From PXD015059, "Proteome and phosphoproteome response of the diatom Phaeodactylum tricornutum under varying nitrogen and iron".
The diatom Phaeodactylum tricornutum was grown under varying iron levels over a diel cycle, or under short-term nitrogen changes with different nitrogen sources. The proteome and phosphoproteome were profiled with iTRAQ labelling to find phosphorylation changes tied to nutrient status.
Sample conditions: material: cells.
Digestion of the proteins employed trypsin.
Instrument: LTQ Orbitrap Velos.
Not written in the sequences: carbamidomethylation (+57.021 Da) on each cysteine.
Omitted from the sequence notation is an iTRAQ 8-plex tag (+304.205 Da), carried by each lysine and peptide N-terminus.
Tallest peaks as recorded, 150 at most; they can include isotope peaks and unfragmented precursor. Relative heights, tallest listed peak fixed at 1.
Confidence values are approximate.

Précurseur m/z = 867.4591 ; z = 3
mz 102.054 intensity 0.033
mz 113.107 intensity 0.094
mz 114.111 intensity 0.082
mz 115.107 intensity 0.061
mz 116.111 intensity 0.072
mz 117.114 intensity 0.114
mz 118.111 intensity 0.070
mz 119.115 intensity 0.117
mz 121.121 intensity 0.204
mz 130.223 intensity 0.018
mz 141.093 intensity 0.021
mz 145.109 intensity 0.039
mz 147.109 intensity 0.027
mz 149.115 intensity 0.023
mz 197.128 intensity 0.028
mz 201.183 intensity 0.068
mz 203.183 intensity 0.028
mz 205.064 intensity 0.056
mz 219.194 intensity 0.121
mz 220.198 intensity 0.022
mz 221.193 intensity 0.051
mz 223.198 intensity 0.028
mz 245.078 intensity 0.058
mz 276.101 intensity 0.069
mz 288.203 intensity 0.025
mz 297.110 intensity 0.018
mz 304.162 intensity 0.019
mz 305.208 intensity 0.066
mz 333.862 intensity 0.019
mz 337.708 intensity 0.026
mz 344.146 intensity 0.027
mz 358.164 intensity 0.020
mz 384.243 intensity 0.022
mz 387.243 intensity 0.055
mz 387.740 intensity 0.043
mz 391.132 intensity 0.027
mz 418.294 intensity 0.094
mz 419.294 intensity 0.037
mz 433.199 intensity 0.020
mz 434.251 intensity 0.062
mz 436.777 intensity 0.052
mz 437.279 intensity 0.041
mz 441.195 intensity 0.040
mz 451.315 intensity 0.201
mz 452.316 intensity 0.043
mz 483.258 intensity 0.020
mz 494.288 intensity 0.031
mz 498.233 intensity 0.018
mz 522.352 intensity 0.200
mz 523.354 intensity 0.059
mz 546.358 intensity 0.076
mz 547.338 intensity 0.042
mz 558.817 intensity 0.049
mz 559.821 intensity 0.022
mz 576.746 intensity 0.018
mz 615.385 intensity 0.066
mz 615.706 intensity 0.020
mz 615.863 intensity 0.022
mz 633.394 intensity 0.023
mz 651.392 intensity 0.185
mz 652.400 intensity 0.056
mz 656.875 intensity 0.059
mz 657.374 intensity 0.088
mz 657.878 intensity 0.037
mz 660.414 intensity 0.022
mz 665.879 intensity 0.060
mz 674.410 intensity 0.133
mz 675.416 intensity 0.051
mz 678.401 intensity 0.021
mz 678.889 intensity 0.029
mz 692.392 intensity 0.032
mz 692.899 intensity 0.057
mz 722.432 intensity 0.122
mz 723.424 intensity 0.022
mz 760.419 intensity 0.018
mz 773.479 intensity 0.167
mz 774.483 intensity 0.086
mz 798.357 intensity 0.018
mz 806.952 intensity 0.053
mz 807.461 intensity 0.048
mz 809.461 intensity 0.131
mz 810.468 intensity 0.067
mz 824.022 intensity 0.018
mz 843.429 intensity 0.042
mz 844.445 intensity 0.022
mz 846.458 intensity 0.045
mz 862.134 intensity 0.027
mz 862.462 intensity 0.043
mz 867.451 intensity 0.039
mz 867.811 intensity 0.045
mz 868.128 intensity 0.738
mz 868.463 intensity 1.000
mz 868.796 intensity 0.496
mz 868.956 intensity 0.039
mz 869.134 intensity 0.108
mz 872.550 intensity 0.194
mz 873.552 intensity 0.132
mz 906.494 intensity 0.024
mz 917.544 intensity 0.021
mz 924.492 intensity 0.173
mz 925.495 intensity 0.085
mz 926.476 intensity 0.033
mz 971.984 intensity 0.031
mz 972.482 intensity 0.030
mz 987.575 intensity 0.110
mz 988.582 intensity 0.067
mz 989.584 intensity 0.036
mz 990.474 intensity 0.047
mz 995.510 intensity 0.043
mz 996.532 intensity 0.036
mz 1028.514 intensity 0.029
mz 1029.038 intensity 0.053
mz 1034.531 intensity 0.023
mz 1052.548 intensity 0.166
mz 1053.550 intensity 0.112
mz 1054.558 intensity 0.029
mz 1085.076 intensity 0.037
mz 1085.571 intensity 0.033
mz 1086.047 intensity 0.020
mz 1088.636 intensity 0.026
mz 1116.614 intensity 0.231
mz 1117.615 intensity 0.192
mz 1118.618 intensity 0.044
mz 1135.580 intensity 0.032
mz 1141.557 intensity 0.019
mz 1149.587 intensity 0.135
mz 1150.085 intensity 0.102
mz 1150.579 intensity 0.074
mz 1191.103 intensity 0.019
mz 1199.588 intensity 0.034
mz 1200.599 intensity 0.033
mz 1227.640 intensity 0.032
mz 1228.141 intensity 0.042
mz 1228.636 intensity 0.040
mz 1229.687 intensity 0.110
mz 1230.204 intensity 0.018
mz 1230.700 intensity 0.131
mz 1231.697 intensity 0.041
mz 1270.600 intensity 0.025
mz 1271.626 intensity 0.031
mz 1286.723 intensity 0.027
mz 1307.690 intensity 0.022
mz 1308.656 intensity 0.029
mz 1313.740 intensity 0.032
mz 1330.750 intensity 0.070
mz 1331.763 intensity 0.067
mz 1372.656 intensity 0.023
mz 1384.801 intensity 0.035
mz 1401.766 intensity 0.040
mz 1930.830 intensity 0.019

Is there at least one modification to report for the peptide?
Yes, the peptide carries oxidation on M11.

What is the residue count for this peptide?
Its length is 19 residues.

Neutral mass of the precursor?
Neutral mass: 2599.355 Da; formula: (m/z − 1.00728) × 3.

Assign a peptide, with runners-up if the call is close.
LQQVVDELTAM[+15.9949]GADSAEAK [99%]

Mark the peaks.
451.315 y1, 522.352 y2, 651.392 y3, 722.432 y4, 809.461 y5, 924.492 y6, 995.510 y7, 1052.548 y8, 1199.588 y9, 1270.600 y10, 418.294 b1, 546.358 b2, 674.410 b3, 773.479 b4, 872.550 b5, 987.575 b6, 1116.614 b7, 1229.687 b8, 1330.750 b9, 1401.766 b10, 633.394 y3-H2O, 906.494 y6-H2O, 1034.531 y8-H2O, 1135.580 y9-CH4SO, 657.374 b3-NH3, 1313.740 b9-NH3, 867.451 parent+++, 205.064 internal M[+15.9949]G, 276.101 internal AM[+15.9949]G, 344.146 internal VDE, 102.054 imm E, 113.107 tag reporter, 114.111 tag reporter, 115.107 tag reporter, 116.111 tag reporter, 117.114 tag reporter, 118.111 tag reporter, 119.115 tag reporter, 121.121 tag reporter, 419.294 b1 iso1, 452.316 y1 iso1, 523.354 y2 iso1, 652.400 y3 iso1, 675.416 b3 iso1, 774.483 b4 iso1, 810.468 y5 iso1, 873.552 b5 iso1, 925.495 y6 iso1, 988.582 b6 iso1, 989.584 b6 iso2, 1053.550 y8 iso1, 1054.558 y8 iso2, 1117.615 b7 iso1, 1118.618 b7 iso2, 1200.599 y9 iso1, 1230.700 b8 iso1, 1231.697 b8 iso2, 1331.763 b9 iso1

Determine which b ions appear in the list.
b1, b2, b3, b4, b5, b6, b7, b8, b9 and b10.